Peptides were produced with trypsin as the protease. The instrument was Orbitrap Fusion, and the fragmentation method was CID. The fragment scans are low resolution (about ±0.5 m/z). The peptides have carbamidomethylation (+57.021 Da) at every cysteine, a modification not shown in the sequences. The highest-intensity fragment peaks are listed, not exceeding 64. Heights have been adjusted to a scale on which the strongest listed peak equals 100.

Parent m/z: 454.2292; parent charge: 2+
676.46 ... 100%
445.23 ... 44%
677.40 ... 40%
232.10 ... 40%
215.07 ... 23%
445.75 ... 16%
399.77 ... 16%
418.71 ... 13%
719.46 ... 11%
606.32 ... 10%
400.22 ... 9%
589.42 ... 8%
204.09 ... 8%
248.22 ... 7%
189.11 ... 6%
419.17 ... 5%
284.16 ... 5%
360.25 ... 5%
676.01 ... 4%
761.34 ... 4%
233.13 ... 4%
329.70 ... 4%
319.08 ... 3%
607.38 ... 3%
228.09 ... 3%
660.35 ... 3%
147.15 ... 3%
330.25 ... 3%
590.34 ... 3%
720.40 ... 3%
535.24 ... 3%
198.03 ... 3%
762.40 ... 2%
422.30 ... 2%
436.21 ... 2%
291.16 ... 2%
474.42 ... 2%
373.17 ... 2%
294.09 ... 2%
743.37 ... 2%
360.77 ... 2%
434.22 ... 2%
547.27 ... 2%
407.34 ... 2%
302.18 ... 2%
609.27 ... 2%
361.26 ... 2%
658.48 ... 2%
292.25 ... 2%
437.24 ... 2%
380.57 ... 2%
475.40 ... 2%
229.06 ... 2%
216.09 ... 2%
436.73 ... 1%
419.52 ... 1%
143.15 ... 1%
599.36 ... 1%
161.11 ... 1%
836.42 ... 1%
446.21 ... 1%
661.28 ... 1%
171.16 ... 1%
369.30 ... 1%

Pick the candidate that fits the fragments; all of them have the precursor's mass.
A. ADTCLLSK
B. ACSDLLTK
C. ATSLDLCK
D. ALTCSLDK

B - ACSDLLTK. Compare the matched b and y ions: 5 for A, 14 for B, 6 for C and 6 for D.

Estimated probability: 99%
Assigned peaks: 147.15: y1, 204.09: a2, 215.07: b2-NH3, 232.10: b2, 248.22: y2, 291.16: a3, 319.08: b3, 418.71: y7 2+, 434.22: b4, 445.23: precursor-H2O 2+, 474.42: y4, 547.27: b5, 589.42: y5, 590.34: y5 M+1, 660.35: b6, 661.28: b6 M+1, 676.46: y6, 677.40: y6 M+1, 743.37: b7-H2O, 761.34: b7, 762.40: b7 M+1